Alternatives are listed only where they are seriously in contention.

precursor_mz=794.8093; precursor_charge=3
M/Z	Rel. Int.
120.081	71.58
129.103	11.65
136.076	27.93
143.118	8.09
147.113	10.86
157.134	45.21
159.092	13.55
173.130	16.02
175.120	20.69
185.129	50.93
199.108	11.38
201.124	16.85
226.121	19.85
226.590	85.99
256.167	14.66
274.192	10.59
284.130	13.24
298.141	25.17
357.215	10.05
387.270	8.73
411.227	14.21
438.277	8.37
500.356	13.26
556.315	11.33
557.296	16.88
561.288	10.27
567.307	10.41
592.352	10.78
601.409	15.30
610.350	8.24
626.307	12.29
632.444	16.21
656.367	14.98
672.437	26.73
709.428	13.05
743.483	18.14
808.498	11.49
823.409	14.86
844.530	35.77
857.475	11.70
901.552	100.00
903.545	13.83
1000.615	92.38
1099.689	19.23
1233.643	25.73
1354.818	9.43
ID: ALAETAVSIAIAATVVGTAATILVR, 0.99
PTMs: none
Chemical formula: C106H188N28O33
Mass error: +7.0 ppm
Share of listed intensity explained: 53%
Backbone bonds with an ion: 15 of 24
Observed mass: 2381.406 Da
Cleavage: one end was not made by the enzyme
Residues whose order the peaks leave open: A1-L2, E4-A6, S8-T14
Marked peaks: 157.134 is a2, 173.130 is int SI-CO, 175.120 is y1, 185.129 is b2, 201.124 is int SI, 256.167 is b3, 274.192 is y2, 357.215 is int IAAT, 387.270 is y3, 500.356 is y4, 557.296 is b6, 592.352 is y12-NH3^2+, 601.409 is y5, 656.367 is b7, 672.437 is y6, 743.483 is y7, 844.530 is y8, 901.552 is y9, 1000.615 is y10, 1099.689 is y11

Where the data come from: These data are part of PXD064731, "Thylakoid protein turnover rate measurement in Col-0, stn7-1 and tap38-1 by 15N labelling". The sample derives from Arabidopsis thaliana. The peptides result from digestion with trypsin. The fragmentation method was HCD, and the measurements were made on Orbitrap Exploris 240.